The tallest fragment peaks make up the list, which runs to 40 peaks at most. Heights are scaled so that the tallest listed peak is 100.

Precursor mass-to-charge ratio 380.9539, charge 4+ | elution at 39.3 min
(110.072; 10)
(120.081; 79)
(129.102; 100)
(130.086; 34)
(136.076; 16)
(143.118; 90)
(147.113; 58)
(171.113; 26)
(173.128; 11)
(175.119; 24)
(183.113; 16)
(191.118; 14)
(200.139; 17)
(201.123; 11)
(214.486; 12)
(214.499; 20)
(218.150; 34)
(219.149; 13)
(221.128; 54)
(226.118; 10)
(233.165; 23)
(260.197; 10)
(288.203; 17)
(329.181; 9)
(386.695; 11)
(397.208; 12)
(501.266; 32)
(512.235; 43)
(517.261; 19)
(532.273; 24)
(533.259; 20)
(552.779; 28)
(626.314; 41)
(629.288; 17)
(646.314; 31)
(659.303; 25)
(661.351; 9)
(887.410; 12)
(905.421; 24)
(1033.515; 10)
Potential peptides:
- VAVFAKDEKADEAK - 0.99
PTMs: none; Formula: C67H109N17O23; Error: -1.1 ppm; Bonds covered: 9 of 13; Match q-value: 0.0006; Measured neutral mass: 1519.786 Da; Residues the ladder does not order: V1-A2, D7-E8, A10-E12
What each peak is: 120.081 -> Imm-F, 129.102 -> y1-H2O, 130.086 -> y1-NH3, 143.118 -> a2, 147.113 -> y1, 171.113 -> b2, 200.139 -> y2-H2O, 201.123 -> y2-NH3, 218.150 -> y2, 329.181 -> y3-H2O, 386.695 -> y7-H2O++, 501.266 -> KDEK internal, 517.261 -> y9++, 533.259 -> y5, 552.779 -> y10++, 626.314 -> y11++, 661.351 -> y6, 887.410 -> y8-H2O, 905.421 -> y8, 1033.515 -> y9

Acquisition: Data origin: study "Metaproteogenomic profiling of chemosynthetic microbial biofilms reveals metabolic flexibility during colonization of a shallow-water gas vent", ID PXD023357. Digestion of the proteins employed trypsin.